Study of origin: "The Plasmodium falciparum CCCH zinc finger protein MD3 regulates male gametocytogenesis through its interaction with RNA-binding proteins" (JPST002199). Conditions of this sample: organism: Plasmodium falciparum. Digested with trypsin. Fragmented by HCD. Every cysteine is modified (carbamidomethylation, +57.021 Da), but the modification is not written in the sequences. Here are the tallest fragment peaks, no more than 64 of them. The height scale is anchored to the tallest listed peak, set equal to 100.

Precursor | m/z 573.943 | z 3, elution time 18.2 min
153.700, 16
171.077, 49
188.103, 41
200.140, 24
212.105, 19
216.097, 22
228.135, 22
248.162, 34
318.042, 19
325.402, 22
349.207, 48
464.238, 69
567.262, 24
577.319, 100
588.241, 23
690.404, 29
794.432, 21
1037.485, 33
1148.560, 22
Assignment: NTNDKNNDNIIDTTK, probability 90%
Elemental formula: C68H114N22O30
Share of listed intensity explained: 61%
Bond coverage: 6 of 14
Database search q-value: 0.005
Measured neutral mass: 1718.807 Da
Fragment ions: a2 at 188.103, internal NI-28 at 200.140, b2 at 216.097, internal NI at 228.135, y2 at 248.162, y3 at 349.207, y4 at 464.238, y5 at 577.319, y6 at 690.404